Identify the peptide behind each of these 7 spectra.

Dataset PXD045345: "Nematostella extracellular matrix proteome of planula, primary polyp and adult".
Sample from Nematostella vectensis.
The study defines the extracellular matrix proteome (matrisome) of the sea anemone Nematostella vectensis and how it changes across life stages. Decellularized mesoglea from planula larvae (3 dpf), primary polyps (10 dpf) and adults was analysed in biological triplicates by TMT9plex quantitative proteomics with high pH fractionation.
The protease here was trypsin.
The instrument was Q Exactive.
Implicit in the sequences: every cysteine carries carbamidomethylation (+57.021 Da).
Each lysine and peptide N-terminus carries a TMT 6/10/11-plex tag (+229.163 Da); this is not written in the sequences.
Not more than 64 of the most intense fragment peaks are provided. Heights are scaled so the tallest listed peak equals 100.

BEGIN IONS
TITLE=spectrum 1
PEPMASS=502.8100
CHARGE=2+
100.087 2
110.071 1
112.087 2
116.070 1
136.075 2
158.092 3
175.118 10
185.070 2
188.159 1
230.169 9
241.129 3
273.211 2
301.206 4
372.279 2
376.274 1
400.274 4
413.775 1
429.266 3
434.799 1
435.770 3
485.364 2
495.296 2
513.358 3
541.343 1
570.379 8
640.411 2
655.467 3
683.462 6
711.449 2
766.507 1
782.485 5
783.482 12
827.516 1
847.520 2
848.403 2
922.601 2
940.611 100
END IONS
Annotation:
y1 +R	175.118
b1 +A	301.206
b2 +V	400.274
b3 +I	513.358
b4 +G	570.379
b5 +L	683.462
y1-NH3	158.092
y5-CH4SO	541.343
y6-CH4SO	640.411
a1	273.211
a2	372.279
a3	485.364
a5	655.467
imm. R-NH3	112.087
intact tag	230.169
Proposed peptide: AVIGLM[Oxidation]R
Estimated confidence: 0.99
Calculated mass: 1003.6051 Da
Intensity explained: 28%
Cleavages seen: 6 of 6
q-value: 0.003
Order not shown by the fragments: none

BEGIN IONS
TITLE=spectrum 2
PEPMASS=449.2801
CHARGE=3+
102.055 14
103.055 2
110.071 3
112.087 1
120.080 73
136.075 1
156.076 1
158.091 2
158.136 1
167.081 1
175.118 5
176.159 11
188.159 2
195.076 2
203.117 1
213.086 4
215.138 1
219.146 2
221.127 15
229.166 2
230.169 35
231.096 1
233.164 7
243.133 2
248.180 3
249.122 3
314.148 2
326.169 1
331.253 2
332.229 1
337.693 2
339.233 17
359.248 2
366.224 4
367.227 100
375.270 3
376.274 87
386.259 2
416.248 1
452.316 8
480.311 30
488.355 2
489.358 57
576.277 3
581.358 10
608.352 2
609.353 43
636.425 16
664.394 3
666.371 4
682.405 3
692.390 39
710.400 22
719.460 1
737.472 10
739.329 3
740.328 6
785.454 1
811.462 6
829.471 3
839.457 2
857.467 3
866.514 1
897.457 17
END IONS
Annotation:
y1 +K	376.274
y2 +I	489.358
y3 +F	636.425
y4 +T	737.472
y5 +E	866.514
b1 +H	367.227
b2 +I	480.311
b3 +E	609.353
b4 +T	710.400
b5 +F	857.467
y1-NH3	359.248
y4-H2O	719.460
b4-H2O	692.390
b5-H2O	839.457
a1	339.233
a2	452.316
a3	581.358
a4	682.405
a5	829.471
internal-ET-H2O	213.086
internal-IE-CO	215.138
internal-TF-CO	221.127
internal-ET	231.096
internal-IE	243.133
internal-TF	249.122
imm. E	102.055
imm. H	110.071
imm. F	120.080
intact tag	230.169
Proposed peptide: HIETFIK
Estimated confidence: 0.99
Calculated mass: 1344.8171 Da
Intensity explained: 85%
Cleavages seen: 6 of 6
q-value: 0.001
Order not shown by the fragments: none

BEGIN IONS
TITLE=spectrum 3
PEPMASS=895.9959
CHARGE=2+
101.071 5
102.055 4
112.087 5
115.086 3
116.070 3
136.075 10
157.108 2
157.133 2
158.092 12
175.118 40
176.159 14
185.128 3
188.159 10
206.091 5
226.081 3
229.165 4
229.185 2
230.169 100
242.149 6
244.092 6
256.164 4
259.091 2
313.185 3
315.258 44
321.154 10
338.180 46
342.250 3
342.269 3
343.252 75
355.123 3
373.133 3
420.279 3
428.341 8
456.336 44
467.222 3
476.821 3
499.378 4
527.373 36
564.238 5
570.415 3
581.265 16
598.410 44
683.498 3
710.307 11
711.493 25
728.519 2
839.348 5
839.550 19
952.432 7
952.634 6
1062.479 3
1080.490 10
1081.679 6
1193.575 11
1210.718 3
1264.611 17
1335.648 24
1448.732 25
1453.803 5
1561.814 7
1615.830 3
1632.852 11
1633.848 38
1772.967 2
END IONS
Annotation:
y1 +R	175.118
y2 +Y	338.180
y3 +E	467.222
y4 +N	581.265
y5 +E	710.307
y6 +E	839.348
y7 +L	952.432
y8 +Q	1080.490
y9 +I	1193.575
y10 +A	1264.611
y11 +A	1335.648
y12 +L	1448.732
b1 +L	343.252
b2 +L	456.336
b3 +A	527.373
b4 +A	598.410
b5 +I	711.493
b6 +Q	839.550
b7 +L	952.634
b8 +E	1081.679
b9 +E	1210.718
b11 +NE	1453.803
y1-H2O	157.108
y1-NH3	158.092
y2-NH3	321.154
y4-NH3	564.238
y8-H2O	1062.479
a1	315.258
a2	428.341
a3	499.378
a4	570.415
a5	683.498
internal-LA-CO	157.133
internal-LA	185.128
internal-EN-H2O	226.081
internal-IQ	242.149
internal-EN	244.092
internal-LAA	256.164
internal-EE	259.091
internal-AIQ	313.185
internal-EEN-H2O	355.123
internal-EEN	373.133
imm. Q	101.071
imm. E	102.055
imm. R-NH3	112.087
imm. Y	136.075
intact tag	230.169
Proposed peptide: LLAAIQLEENEYR
Estimated confidence: 0.99
Calculated mass: 1789.9777 Da
Intensity explained: 86%
Cleavages seen: 12 of 12
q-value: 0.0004
Order not shown by the fragments: none

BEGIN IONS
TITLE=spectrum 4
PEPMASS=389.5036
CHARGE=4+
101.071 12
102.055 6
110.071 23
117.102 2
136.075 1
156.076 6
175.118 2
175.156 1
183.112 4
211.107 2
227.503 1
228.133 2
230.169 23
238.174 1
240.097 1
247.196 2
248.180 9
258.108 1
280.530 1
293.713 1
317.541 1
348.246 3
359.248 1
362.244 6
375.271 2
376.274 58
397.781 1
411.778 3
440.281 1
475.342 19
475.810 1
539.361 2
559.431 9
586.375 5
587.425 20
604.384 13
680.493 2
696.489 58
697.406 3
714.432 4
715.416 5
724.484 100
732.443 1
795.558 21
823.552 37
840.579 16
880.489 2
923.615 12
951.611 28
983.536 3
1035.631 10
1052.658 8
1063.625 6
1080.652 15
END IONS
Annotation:
y1 +K	376.274
y2 +V	475.342
y2++	238.174
y3 +E	604.384
y4 +Q	732.443
b1 +K	587.425
b2 +H	724.484
b3 +V	823.552
b4 +Q	951.611
b5 +E	1080.652
y1-NH3	359.248
y3-H2O	586.375
y4-H2O	714.432
y4-NH3	715.416
b5-NH3	1063.625
a1	559.431
a2	696.489
a3	795.558
a4	923.615
a5	1052.658
internal-VQ	228.133
internal-QE-H2O	240.097
internal-QE	258.108
imm. Q	101.071
imm. E	102.055
imm. H	110.071
intact tag	230.169
Proposed peptide: KHVQEVK
Estimated confidence: 0.99
Calculated mass: 1553.9862 Da
Intensity explained: 85%
Cleavages seen: 6 of 6
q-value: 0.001
Order not shown by the fragments: none

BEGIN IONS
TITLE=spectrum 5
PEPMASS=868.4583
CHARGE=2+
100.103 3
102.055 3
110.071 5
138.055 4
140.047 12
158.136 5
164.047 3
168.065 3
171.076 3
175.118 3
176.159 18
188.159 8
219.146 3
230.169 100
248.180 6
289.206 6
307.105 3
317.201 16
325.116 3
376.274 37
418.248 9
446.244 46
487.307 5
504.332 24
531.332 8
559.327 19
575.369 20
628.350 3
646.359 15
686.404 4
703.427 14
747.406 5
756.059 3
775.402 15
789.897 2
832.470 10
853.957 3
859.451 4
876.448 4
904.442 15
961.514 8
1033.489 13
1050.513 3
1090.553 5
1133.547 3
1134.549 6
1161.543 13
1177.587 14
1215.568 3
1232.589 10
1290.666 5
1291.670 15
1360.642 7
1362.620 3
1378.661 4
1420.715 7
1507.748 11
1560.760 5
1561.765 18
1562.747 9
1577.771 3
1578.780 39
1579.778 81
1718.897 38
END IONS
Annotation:
y1 +K	376.274
y2 +Q	504.332
y3 +A	575.369
y4 +Q	703.427
y5 +E	832.470
y6 +E	961.514
y7 +E	1090.553
y8 +S	1177.587
y9 +L	1290.666
b1 +S	317.201
b2 +E	446.244
b3 +L	559.327
b4 +S	646.359
b5 +E	775.402
b6 +E	904.442
b7 +E	1033.489
b8 +Q	1161.543
b9 +A	1232.589
b10 +Q	1360.642
y2-NH3	487.307
y4-NH3	686.404
b4-H2O	628.350
a1	289.206
a2	418.248
a3	531.332
a5	747.406
a6	876.448
a8	1133.547
p-H2O++	859.451
imm. E	102.055
intact tag	230.169
Proposed peptide: SELSEEEQAQK
Estimated confidence: 0.99
Calculated mass: 1734.9042 Da
Intensity explained: 58%
Cleavages seen: 10 of 10
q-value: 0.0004
Order not shown by the fragments: none

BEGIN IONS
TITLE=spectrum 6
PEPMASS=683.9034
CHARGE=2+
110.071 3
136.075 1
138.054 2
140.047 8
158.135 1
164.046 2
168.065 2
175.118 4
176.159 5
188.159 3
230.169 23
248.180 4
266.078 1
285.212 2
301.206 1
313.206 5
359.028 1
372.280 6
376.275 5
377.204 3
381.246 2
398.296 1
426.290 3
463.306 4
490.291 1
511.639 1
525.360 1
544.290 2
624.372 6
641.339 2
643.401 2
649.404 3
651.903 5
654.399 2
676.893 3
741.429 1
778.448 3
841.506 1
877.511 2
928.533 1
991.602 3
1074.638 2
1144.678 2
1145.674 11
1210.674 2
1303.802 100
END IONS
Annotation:
y1 +K	376.275
y2 +S	463.306
y4 +SV	649.404
y5 +E	778.448
y6 +V	877.511
b1 +M[Oxidation]	377.204
b2 +I	490.291
b2-CH4SO	426.290
b3-CH4SO	525.360
b4-CH4SO	654.399
b5-CH4SO	741.429
p-CH4SO++	651.903
intact tag	230.169
Proposed peptide: M[Oxidation]IVESVSK
Estimated confidence: 0.90
Calculated mass: 1365.7943 Da
Intensity explained: 23%
Cleavages seen: 6 of 7
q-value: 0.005
Order not shown by the fragments: S5-V6

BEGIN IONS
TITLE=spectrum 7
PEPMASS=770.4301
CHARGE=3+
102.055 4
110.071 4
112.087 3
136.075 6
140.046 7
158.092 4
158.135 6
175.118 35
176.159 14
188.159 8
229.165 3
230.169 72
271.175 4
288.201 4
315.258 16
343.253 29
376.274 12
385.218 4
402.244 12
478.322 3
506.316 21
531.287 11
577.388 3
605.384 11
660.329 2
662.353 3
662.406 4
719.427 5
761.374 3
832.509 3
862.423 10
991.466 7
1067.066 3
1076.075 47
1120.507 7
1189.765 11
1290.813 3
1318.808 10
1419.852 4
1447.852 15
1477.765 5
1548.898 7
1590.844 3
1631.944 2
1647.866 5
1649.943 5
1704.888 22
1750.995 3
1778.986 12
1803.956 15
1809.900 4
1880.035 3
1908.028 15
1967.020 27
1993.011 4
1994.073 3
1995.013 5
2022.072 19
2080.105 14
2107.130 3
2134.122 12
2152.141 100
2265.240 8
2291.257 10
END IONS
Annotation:
y1 +R	175.118
y2 +I	288.201
y3 +N	402.244
y4 +E	531.287
y5 +E	660.329
y6 +T	761.374
y7 +T	862.423
y8 +E	991.466
y9 +E	1120.507
y10 +K	1477.765
y11 +L	1590.844
y12 +G	1647.866
y13 +G	1704.888
y14 +V	1803.956
y15 +Y	1967.020
b1 +L	343.253
b2 +Y	506.316
b3 +V	605.384
b4 +G	662.406
b5 +G	719.427
b6 +L	832.509
b7 +K	1189.765
b8 +E	1318.808
b9 +E	1447.852
b10 +T	1548.898
b11 +T	1649.943
b12 +E	1778.986
b13 +E	1908.028
b14 +N	2022.072
y1-NH3	158.092
y2-NH3	271.175
y3-NH3	385.218
b11-H2O	1631.944
a1	315.258
a2	478.322
a3	577.388
a8	1290.813
a9	1419.852
a12	1750.995
a13	1880.035
a14	1994.073
imm. E	102.055
imm. R-NH3	112.087
imm. Y	136.075
intact tag	230.169
Proposed peptide: LYVGGLKEETTEENIR
Estimated confidence: 0.99
Calculated mass: 2308.2680 Da
Intensity explained: 64%
Cleavages seen: 15 of 15
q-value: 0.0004
Order not shown by the fragments: none